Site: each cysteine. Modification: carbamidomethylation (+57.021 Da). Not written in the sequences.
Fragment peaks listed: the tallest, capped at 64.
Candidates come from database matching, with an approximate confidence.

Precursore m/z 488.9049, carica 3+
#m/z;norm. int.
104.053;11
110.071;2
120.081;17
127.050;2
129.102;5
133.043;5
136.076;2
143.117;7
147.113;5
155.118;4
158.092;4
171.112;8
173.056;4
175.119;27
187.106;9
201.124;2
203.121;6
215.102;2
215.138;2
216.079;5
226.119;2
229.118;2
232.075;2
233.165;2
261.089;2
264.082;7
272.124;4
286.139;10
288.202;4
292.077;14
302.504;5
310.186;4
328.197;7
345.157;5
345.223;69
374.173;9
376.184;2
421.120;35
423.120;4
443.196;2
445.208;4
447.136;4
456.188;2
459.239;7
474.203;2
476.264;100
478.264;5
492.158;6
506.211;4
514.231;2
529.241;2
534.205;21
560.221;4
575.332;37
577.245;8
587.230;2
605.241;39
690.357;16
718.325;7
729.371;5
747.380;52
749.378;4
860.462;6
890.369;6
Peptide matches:
* CMELALGDVMGIR: 99%
Modified residues: only the fixed ones; Error: -0.4 ppm; Bond coverage: 11 of 12; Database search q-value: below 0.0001; Stretches of unproven order: C1-M2
Identified fragments: 476.264 is y4, 345.223 is y3, 747.380 is y7, 605.241 is b5, 575.332 is y5, 421.120 is b3, 175.119 is y1, 534.205 is b4, 690.357 is y6, 292.077 is b2, 104.053 is Imm-M, 286.139 is internal LGD, 187.106 is internal DV-CO, 374.173 is internal MEL, 171.112 is internal LG, 577.245 is a5, 143.117 is internal LG-CO, 459.239 is y4-NH3, 264.082 is a2, 718.325 is b6, 328.197 is y3-NH3, 890.369 is b8, 860.462 is y8, 729.371 is y7-H2O, 133.043 is a1, 288.202 is y2, 158.092 is y1-NH3, 173.056 is internal GD, 445.208 is internal MELA, 272.124 is internal GDV, 506.211 is a4, 587.230 is b5-H2O, 261.089 is internal ME, 215.102 is internal DV

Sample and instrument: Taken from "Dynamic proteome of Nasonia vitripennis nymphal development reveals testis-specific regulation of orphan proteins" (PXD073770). The analysed material came from Nasonia vitripennis. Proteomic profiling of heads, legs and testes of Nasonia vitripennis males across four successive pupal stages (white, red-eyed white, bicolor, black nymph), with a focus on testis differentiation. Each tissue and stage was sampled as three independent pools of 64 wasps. Protease: trypsin. Acquisition instrument: Q Exactive HF.